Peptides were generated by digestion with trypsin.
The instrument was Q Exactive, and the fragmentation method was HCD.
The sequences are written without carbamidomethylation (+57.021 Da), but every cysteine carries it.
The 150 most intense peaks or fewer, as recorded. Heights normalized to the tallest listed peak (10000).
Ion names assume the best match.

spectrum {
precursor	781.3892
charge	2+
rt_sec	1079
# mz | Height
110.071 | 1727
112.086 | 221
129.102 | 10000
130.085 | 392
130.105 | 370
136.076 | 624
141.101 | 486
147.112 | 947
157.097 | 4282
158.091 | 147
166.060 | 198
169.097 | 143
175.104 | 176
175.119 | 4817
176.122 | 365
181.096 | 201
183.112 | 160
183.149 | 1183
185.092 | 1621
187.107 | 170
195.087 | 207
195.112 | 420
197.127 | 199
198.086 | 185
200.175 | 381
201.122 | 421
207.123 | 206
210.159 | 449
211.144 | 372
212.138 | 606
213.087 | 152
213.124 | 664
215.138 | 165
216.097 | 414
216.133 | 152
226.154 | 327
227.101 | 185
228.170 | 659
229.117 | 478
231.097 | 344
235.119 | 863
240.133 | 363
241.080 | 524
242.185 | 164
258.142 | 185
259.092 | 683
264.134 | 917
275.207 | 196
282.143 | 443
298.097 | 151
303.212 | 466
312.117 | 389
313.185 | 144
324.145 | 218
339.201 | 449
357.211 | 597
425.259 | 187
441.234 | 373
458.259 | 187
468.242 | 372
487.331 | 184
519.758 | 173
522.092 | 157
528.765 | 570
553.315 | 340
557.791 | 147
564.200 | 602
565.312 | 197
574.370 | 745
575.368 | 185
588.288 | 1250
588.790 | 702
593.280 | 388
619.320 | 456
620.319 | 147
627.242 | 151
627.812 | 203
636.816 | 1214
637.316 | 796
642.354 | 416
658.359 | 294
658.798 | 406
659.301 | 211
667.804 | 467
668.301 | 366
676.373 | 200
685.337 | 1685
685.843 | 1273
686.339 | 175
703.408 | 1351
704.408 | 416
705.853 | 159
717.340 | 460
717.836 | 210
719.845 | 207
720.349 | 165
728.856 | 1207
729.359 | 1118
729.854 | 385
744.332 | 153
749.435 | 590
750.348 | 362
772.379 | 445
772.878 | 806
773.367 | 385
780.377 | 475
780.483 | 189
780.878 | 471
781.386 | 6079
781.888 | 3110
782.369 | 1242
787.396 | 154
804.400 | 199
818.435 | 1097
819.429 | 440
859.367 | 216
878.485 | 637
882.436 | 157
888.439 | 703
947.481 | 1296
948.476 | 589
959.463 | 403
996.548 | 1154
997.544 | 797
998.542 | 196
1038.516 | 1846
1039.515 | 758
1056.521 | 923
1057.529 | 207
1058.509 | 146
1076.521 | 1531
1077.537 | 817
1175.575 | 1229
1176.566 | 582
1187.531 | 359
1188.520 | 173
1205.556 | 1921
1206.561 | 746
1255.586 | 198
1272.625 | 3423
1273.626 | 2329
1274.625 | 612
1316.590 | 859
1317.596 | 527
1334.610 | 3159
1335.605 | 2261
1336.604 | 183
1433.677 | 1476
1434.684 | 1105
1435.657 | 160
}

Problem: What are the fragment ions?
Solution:
| m/z | ion |
|---|---|
| 112.086 | imm R-NH3 |
| 158.091 | y1-NH3+ |
| 175.119 | y1+ |
| 176.122 | y1+ isotope |
| 200.175 | a2+ |
| 210.159 | b2-H2O+ |
| 211.144 | b2-NH3+ |
| 228.170 | b2+ |
| 303.212 | y2+ |
| 339.201 | b3-H2O+ |
| 357.211 | b3+ |
| 468.242 | b4-H2O+ |
| 487.331 | y4+ |
| 574.370 | y5+ |
| 575.368 | y5+ isotope |
| 658.798 | y11-H2O++ |
| 659.301 | y11-H2O++ isotope |
| 667.804 | y11++ |
| 668.301 | y11++ isotope |
| 685.337 | b12-H2O++ |
| 685.843 | b12-H2O++ isotope |
| 686.339 | b12-H2O++ 2nd isotope |
| 703.408 | y6+ |
| 704.408 | y6+ isotope |
| 717.340 | y12++ |
| 717.836 | y12++ isotope |
| 744.332 | b6+ |
| 772.379 | prec-H2O++ |
| 772.878 | prec-NH3++ |
| 781.386 | prec++ |
| 781.888 | prec++ isotope |
| 818.435 | y7+ |
| 859.367 | b7+ |
| 947.481 | y8+ |
| 948.476 | y8+ isotope |
| 1058.509 | y9-H2O+ |
| 1076.521 | y9+ |
| 1205.556 | y10+ |
| 1206.561 | y10+ isotope |
| 1316.590 | y11-H2O+ |
| 1317.596 | y11-H2O+ isotope |
| 1334.610 | y11+ |
| 1335.605 | y11+ isotope |
| 1336.604 | y11+ 2nd isotope |
| 1433.677 | y12+ |
| 1434.684 | y12+ isotope |

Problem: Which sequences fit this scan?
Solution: {"KVEEEEDESALKR": 0.99}

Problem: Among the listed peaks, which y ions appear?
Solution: y1, y2, y4, y5, y6, y7, y8, y9, y10, y11 and y12.

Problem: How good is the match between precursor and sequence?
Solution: The error is +0.5 ppm, given a calculated m/z of 781.3888.

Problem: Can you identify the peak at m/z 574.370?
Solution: Identity of m/z 574.370: y5+ - the last 5 residues (SALKR), charge 1+.

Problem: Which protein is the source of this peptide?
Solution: DNA replication licensing factor MCM6 (MCM6, Q14566), residues 733 to 745.